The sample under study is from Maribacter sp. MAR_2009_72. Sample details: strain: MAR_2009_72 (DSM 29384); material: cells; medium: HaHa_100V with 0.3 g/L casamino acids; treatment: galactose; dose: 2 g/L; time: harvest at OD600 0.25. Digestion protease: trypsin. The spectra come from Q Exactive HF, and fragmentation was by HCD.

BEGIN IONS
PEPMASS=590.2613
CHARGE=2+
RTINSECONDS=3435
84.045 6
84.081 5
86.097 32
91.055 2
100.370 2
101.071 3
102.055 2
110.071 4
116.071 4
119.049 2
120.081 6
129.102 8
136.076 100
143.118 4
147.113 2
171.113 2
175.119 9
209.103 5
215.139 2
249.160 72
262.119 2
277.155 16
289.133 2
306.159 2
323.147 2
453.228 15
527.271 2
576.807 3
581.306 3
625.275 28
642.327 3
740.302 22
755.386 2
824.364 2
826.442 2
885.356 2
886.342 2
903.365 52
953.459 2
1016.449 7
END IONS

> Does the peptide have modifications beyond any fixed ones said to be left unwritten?
No, none to report.

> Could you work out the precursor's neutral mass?
The neutral mass is 1178.508 Da, from (m/z − 1.00728) × 2.

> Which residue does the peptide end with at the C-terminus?
Arginine (R)

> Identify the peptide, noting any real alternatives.
1. YLYDGDFMR (near certain, 99%)

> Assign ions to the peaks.
m/z 175.119: y1
m/z 306.159: y2
m/z 453.228: y3
m/z 625.275: y5
m/z 740.302: y6
m/z 903.365: y7
m/z 1016.449: y8
m/z 277.155: b2
m/z 289.133: y2-NH3
m/z 885.356: y7-H2O
m/z 886.342: y7-NH3
m/z 249.160: a2
m/z 86.097: L/I immonium
m/z 120.081: F immonium
m/z 136.076: Y immonium

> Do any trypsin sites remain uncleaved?
None present.

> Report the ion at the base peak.
Peak m/z 136.076 -> Y immonium: the immonium ion of tyrosine.

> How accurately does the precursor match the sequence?
Since the calculated m/z is 590.2606, the error works out to +1.2 ppm.

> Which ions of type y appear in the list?
y1, y2, y3, y5, y6, y7 and y8.